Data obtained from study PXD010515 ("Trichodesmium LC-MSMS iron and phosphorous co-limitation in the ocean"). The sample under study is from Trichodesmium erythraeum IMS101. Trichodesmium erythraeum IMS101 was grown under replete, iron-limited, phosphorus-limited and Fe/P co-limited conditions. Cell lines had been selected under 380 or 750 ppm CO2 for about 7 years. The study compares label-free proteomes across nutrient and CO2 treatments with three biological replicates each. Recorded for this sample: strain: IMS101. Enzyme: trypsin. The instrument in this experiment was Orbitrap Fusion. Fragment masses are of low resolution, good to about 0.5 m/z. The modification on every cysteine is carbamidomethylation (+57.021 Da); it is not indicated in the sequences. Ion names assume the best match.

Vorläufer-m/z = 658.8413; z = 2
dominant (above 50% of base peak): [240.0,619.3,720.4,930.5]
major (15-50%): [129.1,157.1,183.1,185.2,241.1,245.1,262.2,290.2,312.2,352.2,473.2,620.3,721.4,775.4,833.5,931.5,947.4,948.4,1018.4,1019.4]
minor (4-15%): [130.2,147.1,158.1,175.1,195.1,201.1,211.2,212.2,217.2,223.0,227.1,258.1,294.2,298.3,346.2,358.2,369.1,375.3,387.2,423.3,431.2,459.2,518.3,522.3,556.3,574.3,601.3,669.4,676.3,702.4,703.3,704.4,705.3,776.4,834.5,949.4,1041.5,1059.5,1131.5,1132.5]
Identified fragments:
y1-H2O 129.1
y1 147.1
b2-H2O 240.0
y2-NH3 245.1
b2 258.1
y2 262.2
y3-NH3 358.2
b3-H2O 369.1
y3 375.3
b3 387.2
y4 522.3
y5-H2O 601.3
y5 619.3
y5 isotope 620.3
y6-H2O 702.4
y6 720.4
y6 isotope 721.4
y7 833.5
y7 isotope 834.5
y8 930.5
y8 isotope 931.5
y9-H2O 1041.5
y9 1059.5
Peptide: EQEPITPFIDK (0.99)
Formula: C60H93N13O20
Intensity explained: 50%
Backbone bonds with an ion: 9 of 10
Taxon: Trichodesmium erythraeum
Observed mass: 1315.668 Da